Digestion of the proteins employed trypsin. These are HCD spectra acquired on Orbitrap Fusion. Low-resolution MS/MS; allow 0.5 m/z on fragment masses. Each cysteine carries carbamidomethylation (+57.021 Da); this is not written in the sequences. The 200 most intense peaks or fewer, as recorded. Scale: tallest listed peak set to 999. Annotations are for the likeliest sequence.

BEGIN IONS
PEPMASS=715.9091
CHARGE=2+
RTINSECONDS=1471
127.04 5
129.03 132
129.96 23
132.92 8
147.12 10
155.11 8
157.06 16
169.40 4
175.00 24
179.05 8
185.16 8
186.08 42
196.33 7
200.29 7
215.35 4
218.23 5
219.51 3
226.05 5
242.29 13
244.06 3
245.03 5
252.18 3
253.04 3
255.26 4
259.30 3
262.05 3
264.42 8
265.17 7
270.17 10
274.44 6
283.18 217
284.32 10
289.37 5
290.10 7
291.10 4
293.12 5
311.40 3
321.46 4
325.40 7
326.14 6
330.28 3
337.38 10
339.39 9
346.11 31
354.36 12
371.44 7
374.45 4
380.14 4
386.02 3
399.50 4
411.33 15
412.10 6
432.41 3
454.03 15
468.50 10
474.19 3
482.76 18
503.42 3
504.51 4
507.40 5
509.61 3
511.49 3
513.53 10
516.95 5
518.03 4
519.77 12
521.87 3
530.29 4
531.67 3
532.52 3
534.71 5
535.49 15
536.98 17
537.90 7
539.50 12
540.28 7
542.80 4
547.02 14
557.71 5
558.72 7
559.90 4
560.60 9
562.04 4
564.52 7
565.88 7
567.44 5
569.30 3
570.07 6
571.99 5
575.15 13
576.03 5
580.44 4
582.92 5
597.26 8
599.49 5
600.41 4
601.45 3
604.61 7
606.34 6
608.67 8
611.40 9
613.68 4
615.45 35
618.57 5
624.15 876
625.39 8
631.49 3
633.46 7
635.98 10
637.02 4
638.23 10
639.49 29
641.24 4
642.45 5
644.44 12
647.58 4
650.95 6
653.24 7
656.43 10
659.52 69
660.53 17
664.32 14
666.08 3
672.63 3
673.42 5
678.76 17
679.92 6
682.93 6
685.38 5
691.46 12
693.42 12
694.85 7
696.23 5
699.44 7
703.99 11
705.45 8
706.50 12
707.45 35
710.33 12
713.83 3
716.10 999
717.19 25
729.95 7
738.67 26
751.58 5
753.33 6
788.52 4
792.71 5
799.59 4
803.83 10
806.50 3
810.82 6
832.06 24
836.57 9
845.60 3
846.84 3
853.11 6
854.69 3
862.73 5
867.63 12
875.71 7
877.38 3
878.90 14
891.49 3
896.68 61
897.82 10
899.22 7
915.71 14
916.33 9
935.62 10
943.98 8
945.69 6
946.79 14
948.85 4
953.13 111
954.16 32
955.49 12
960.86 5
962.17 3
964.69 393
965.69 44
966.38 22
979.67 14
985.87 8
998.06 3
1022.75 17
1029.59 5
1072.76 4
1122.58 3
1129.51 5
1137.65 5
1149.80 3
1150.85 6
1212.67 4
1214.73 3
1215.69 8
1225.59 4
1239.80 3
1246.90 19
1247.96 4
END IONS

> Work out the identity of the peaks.
639.49 -> y5; 738.67 -> y6; 964.69 -> y8; 1246.90 -> y11; 624.15 -> y11 2+; 659.52 -> y12 2+; 129.03 -> y2-H2O 2+; 965.69 -> y8 13C; 1247.96 -> y11 13C

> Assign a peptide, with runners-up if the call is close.
LAPGKPEVVEHVR - 0.99